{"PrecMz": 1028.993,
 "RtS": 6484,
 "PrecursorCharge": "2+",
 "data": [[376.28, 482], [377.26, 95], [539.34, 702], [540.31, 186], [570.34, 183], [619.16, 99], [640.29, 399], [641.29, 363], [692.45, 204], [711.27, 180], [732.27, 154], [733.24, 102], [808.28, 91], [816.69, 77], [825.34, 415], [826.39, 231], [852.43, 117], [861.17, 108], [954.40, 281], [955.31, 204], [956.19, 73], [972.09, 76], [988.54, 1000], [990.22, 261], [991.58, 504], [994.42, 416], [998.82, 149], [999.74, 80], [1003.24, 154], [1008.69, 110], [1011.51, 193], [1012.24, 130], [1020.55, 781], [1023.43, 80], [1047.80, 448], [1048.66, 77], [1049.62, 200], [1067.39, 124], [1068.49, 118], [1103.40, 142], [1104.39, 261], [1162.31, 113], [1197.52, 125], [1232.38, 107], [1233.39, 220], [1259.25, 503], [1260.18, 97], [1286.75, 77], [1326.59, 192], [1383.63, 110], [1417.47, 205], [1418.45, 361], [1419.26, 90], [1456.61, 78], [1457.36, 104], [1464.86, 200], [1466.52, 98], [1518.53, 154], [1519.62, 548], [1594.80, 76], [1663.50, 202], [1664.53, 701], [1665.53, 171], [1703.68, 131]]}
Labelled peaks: {"y1": 376.28, "y2": 539.34, "y3": 640.29, "y4": 711.27, "y5": 825.34, "y6": 954.40, "y7": 1067.39, "b6": 619.16, "b7": 732.27, "b8": 861.17, "b9": 990.22, "b10": 1103.40, "b11": 1232.38, "b13": 1417.47, "b14": 1518.53, "y5-17": 808.28, "b9-18": 972.09, "b15-18": 1663.50, "y1+i": 377.26, "y2+i": 540.31, "y5+i": 826.39, "y6+i": 955.31}
ID: [+42.0106]-GSTDTDIEELENATYK[+229.1629] (confidence 99%)
Modifications: acetylation on the N-terminus and a TMT 6/10/11-plex tag on K16; Chemical formula: C84[13C]4H138N19[15N]O36; Explained intensity: 33%; Bonds covered: 10 of 15; Protein match: Dual specificity calcium/calmodulin-dependent 3',5'-cyclic nucleotide phosphodiesterase 1A (Pde1a, Q61481); Location: 2-17; Taxon: Mus musculus; Precursor neutral mass: 2055.971 Da

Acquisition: organism=Mus musculus. The enzyme used for digestion was trypsin. Fragmentation method: CID. Fragment masses are of low resolution, good to about 0.5 m/z.